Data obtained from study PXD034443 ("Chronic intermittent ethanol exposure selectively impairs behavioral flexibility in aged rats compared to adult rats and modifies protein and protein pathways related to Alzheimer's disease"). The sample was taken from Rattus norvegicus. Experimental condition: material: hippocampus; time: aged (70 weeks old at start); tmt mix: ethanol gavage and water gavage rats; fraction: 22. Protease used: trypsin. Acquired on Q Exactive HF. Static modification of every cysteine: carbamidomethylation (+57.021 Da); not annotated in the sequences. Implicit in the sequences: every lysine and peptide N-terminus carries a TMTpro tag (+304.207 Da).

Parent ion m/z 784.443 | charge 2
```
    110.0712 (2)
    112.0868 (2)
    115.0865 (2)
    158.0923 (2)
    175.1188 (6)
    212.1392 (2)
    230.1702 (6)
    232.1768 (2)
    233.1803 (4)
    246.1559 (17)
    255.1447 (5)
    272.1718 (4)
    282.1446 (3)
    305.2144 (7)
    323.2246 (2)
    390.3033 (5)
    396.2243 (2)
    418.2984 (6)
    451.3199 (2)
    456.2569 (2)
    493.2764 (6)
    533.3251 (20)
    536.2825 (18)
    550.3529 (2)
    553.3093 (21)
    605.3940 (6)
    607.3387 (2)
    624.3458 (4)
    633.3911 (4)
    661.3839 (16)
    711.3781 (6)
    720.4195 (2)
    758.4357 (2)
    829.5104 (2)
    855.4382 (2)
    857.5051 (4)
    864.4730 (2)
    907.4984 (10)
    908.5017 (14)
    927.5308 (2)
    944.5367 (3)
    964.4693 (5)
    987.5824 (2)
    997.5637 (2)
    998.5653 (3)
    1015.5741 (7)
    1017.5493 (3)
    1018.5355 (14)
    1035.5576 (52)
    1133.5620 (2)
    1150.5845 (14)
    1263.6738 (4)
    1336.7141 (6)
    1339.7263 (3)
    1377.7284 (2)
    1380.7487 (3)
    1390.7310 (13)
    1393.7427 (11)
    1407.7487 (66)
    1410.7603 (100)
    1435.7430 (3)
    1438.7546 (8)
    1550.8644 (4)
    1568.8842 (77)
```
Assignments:
175.12	y1 +R
272.17	y2 +P
456.26	y4 +PS
553.31	y5 +P
624.35	y6 +A
711.38	y7 +S
907.50	y9 +PV
1035.56	y10 +Q
1150.58	y11 +D
418.30	b1 +L
533.33	b2 +D
661.38	b3 +Q
758.44	b4 +P
857.51	b5 +V
944.54	b6 +S
1015.57	b7 +A
158.09	y1-NH3
255.14	y2-NH3
536.28	y5-NH3
1017.55	y10-H2O
1018.54	y10-NH3
1133.56	y11-NH3
997.56	b7-H2O
390.30	a1
633.39	a3
829.51	a5
987.58	a7
282.14	int(PPS)
112.09	imm(R-NH3)
305.21	whole tag
Proposed peptides:
  LDQPVSAPPSPR (confidence 99%)
Modifications: only the fixed ones; Share of listed intensity explained: 40%; Cleavages seen: 10 of 11; Order not shown by the fragments: P9-S10